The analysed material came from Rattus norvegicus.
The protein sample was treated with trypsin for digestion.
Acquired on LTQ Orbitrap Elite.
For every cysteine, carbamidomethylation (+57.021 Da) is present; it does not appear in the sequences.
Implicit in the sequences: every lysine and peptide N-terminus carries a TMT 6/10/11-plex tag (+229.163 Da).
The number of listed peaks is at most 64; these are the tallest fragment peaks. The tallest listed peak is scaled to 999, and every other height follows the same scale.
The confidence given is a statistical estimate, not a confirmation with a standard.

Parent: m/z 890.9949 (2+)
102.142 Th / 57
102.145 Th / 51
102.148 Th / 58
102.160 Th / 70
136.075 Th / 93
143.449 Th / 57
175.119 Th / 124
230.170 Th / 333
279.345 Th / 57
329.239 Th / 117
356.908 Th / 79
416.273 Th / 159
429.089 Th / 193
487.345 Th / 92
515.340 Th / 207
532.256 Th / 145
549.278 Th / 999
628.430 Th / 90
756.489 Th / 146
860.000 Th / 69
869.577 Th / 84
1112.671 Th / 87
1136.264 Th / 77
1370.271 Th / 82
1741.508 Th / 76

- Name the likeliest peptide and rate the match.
  VSVIQLFTDPNYR 99%

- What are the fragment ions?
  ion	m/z
y1	175.119
y4	549.278
b1	329.239
b2	416.273
b3	515.340
b4	628.430
b5	756.489
b6	869.577
y4-NH3	532.256
a3	487.345
imm Y	136.075
whole tag	230.170

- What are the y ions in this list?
  y1 and y4.

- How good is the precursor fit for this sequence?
  That is an error of +1.7 ppm, since the calculated m/z is 890.9934.

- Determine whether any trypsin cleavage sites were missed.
  No missed cleavages.

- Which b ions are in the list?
  b1, b2, b3, b4, b5 and b6.